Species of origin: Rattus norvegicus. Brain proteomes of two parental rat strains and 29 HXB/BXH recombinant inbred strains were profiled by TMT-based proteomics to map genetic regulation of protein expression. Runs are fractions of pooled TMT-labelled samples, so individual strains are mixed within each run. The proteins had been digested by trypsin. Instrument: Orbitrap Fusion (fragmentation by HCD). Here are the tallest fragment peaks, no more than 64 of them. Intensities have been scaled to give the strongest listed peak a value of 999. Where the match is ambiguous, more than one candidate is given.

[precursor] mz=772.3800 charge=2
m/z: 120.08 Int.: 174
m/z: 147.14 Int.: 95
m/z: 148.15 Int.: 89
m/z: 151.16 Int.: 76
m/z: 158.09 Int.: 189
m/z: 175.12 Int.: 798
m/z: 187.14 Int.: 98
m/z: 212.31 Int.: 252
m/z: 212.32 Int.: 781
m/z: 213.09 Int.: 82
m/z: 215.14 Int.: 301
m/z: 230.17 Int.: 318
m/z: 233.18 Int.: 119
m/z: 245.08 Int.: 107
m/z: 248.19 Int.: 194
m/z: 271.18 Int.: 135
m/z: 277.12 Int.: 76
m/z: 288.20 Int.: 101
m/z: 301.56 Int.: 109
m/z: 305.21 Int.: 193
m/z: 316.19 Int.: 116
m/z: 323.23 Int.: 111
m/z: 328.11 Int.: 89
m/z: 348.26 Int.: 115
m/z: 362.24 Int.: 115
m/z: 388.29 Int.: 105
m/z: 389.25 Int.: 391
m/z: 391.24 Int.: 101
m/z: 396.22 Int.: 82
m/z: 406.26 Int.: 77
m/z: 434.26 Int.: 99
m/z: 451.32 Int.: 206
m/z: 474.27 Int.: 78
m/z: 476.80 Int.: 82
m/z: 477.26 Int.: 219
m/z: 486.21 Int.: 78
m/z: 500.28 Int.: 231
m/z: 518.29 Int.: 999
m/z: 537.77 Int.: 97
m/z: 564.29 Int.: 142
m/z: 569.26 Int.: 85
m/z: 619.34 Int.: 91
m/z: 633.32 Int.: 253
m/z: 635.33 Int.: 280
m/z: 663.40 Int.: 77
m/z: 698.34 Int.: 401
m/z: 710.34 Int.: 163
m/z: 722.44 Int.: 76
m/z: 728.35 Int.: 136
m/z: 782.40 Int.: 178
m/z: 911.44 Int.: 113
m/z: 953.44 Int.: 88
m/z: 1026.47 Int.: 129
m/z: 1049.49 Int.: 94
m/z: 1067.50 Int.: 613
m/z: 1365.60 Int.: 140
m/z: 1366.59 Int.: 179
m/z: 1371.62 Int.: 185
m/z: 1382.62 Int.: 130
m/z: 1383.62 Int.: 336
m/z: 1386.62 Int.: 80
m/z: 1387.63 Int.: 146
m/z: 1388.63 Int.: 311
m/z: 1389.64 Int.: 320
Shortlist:
1. [+304.2071]-GDSAFEDETLR	0.99
Modified residues: a TMTpro tag on the N-terminus; Chemical formula: C59[13C]7H103N15[15N]2O25; Calculated mass: 1542.7487 Da; Intensity explained: 48%; Protein: Tubby-like protein (Tulp3, F1M656); Stretches of unproven order: none
Annotation: [(120.08, "imm(F)"), (158.09, "y1-17"), (175.12, "y1"), (187.14, "internal TL-28"), (215.14, "internal TL"), (245.08, "internal ED"), (271.18, "y2-17"), (277.12, "internal FE"), (288.20, "y2"), (305.21, "whole tag"), (362.24, "b1"), (389.25, "y3"), (477.26, "b2"), (500.28, "y4-18"), (518.29, "y4"), (564.29, "b3"), (633.32, "y5"), (635.33, "b4"), (782.40, "b5"), (911.44, "b6"), (1026.47, "b7"), (1049.49, "y9-18"), (1067.50, "y9")]